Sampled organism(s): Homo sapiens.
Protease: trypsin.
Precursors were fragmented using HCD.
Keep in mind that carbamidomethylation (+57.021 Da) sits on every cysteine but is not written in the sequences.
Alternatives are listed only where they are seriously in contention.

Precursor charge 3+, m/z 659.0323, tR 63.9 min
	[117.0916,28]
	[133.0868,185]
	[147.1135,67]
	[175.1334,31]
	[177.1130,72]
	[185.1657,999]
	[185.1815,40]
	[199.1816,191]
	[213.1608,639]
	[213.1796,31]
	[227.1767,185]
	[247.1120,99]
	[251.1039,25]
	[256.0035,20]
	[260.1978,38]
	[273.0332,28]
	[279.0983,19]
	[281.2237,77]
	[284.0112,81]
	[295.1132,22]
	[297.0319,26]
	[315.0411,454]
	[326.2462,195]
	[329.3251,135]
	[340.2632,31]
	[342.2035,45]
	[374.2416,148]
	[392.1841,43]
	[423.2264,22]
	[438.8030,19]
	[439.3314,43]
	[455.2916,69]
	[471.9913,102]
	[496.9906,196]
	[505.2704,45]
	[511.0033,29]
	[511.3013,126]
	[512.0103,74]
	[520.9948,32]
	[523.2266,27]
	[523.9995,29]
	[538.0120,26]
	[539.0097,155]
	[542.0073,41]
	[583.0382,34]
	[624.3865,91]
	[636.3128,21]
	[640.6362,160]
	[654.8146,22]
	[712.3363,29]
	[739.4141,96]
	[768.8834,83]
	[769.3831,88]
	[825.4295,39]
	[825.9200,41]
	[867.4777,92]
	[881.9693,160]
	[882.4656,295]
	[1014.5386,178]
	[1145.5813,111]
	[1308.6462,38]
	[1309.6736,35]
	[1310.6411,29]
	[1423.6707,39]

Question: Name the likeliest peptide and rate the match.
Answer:
1. IVILLDYMFQDLHNLK 99%

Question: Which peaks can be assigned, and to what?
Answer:
147.1135	y1+
185.1657	a2+
199.1816	internal-IL-CO
213.1608	b2+
227.1767	internal-IL
251.1039	internal-DY-CO
260.1978	y2+
279.0983	internal-DY
295.1132	internal-YM
326.2462	b3+
340.2632	internal-ILL
342.2035	internal-LLD
374.2416	y3+
392.1841	internal-LDY
439.3314	b4+
455.2916	internal-ILLD
505.2704	internal-LLDY
511.3013	y4+
523.2266	internal-LDYM
624.3865	y5+
712.3363	y11++
739.4141	y6+
768.8834	y12++
769.3831	y12++ isotope
825.4295	y13++
867.4777	y7+
881.9693	y14++
882.4656	y14++ isotope
1014.5386	y8+
1145.5813	y9+
1308.6462	y10+
1423.6707	y11+

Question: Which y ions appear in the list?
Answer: y1, y2, y3, y4, y5, y6, y7, y8, y9, y10, y11, y12, y13 and y14.